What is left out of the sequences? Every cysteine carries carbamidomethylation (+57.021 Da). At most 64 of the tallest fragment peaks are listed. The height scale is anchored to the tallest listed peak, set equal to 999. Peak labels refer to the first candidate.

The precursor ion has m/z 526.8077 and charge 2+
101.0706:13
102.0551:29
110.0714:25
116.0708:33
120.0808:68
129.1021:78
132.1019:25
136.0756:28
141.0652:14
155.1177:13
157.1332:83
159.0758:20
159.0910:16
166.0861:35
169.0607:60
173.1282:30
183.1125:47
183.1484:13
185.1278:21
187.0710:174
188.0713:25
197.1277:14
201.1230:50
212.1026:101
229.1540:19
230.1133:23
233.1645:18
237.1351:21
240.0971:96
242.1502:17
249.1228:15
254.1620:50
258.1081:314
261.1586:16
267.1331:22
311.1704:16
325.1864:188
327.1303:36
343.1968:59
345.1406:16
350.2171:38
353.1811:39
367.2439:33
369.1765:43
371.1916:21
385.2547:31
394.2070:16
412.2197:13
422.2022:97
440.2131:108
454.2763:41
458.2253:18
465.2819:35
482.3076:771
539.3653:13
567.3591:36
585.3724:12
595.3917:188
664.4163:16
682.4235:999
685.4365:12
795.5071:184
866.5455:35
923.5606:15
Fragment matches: 102.06 a1, 116.07 y1, 157.13 int(AI-28), 159.08 a2, 169.06 b2-18, 173.13 int(IS-28), 183.11 int(IS-18), 185.13 int(AI), 187.07 b2, 201.12 int(IS), 229.15 y2, 230.11 a3, 240.10 b3-18, 242.15 int(GAI), 254.16 int(PR), 258.11 b3, 343.20 a4, 353.18 b4-18, 367.24 y3-18, 371.19 b4, 385.25 y3, 440.21 b5-18, 454.28 int(SIPR), 458.23 b5, 465.28 y4-17, 482.31 y4, 595.39 y5, 664.42 y6-18, 682.42 y6, 795.51 y7, 866.55 y8, 923.56 y9
Call: EGAISIPRLP
ID confidence: 0.99
Elemental formula: C47H81N13O14 | Intensity explained: 77% | Observed mass: 1051.601 Da

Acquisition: Sample from Homo sapiens. Sample details: material: prefrontal cortex, sarkosyl-insoluble filament extract; clinical group: FTLD-TDP type C; extract: sarkosyl-insoluble, chymotrypsin digest; fraction: 4. Proteins were digested with chymotrypsin. These are HCD spectra acquired on Q Exactive Plus.